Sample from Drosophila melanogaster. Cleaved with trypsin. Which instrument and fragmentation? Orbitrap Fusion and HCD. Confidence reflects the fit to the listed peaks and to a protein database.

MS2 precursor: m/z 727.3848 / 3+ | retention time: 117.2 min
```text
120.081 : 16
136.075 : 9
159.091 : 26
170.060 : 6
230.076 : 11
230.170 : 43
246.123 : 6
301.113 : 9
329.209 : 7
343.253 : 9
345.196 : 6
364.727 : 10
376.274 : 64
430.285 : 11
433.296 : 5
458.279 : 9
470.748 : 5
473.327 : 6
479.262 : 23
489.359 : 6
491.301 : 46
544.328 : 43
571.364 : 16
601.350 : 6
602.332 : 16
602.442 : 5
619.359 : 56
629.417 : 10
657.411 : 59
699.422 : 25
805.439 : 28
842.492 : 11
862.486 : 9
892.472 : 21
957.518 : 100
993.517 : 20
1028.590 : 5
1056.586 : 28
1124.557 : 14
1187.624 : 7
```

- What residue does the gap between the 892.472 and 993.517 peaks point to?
  The observed gap, 101.045, agrees with the residue mass of threonine (T), 101.048.

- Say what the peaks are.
  376.274 [y1 +K(tmt)]; 491.301 [y2 +D]; 619.359 [y3 +Q]; 805.439 [y4 +W]; 892.472 [y5 +S]; 993.517 [y6 +T]; 1124.557 [y7 +M]; 343.253 [b1 +(tmt)-L]; 430.285 [b2 +S]; 544.328 [b3 +N]; 657.411 [b4 +L]; 842.492 [b6 +AN]; 957.518 [b7 +D]; 1056.586 [b8 +V]; 1187.624 [b9 +M]; 601.350 [y3-H2O]; 602.332 [y3-NH3]; 629.417 [a4]; 1028.590 [a8]; 230.076 [ND internal]; 301.113 [AND internal]; 159.091 [imm. W]; 230.170 [tag ion]

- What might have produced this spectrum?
  (tmt)-LSNLANDVMTSWQDK(tmt) - confident, 99%